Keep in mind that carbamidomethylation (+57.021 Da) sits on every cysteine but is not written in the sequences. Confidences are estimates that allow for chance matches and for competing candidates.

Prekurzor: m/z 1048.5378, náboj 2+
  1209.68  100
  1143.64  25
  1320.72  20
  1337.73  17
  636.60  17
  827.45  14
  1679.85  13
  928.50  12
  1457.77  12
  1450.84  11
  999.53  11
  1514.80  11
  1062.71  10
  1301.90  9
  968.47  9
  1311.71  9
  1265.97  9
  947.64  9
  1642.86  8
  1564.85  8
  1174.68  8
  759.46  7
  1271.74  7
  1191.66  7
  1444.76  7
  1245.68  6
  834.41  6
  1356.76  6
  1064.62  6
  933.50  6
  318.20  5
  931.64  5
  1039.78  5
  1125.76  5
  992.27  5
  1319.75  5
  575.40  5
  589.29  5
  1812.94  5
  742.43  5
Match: AVFVDNLQPIATPRPVDDE
Match probability: 0.99
Chemical formula: C93H146N24O31 | Theoretical neutral mass: 2095.0586 Da | Error: +1.2 ppm | Intensity explained: 54% | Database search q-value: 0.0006 | Precursor neutral mass: 2095.061 Da | Order taken from the database: A1-F3, P9-I10, P13-E19
Annotated peaks:
* 318.20 = b3
* 742.43 = b7-NH3
* 759.46 = b7
* 827.45 = y7
* 928.50 = y8
* 999.53 = y9
* 1039.78 = parent-H2O^2
* 1191.66 = y11-H2O
* 1209.68 = y11
* 1319.75 = y12-H2O
* 1320.72 = y12-NH3
* 1337.73 = y12
* 1450.84 = y13
* 1564.85 = y14
* 1679.85 = y15

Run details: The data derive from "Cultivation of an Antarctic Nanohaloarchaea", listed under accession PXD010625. Recorded for this sample: run type: fraction series; organism: Candidatus Nanohaloarchaeum antarcticus with Halorubrum lacusprofundi (enrichment co-culture); material: cells (whole cell protein extract); extract: SDS-PAGE gel slice, in-gel trypsin digest; fraction: gel slice 52-95 kDa. Proteins were subjected to digestion with trypsin. Measured on Orbitrap Fusion Lumos. MS2 resolution: low (0.5 m/z tolerance).